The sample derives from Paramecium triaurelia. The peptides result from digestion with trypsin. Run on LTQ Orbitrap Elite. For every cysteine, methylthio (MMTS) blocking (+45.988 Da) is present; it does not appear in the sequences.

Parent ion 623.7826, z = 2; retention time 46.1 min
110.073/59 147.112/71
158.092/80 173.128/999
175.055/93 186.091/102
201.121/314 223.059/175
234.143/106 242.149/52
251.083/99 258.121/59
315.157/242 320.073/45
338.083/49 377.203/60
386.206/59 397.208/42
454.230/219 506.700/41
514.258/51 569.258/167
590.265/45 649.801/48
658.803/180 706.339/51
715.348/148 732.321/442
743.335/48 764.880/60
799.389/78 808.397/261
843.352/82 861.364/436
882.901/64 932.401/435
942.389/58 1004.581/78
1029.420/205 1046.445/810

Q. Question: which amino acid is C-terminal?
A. Lysine (K).

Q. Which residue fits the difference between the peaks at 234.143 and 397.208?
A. For a gap of 163.065, the match is tyrosine (Y), with residue mass 163.063.

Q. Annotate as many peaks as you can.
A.
y1 +K	147.112
y2 +S	234.143
y3 +Y	397.208
y4 +G	454.230
y5 +D	569.258
y6 +Y	732.321
y7 +E	861.364
y8 +A	932.401
y9 +N	1046.445
b2 +SL	201.121
b4 +NA	386.206
y7-H2O	843.352
y9-NH3	1029.420
a2	173.128

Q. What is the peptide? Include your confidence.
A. SLNAEYDGYSK, confident

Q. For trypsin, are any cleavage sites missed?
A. Zero.

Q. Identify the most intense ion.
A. m/z 173.128 is assigned as a2, that is, the first 2 residues (SL), charge 1+, minus CO.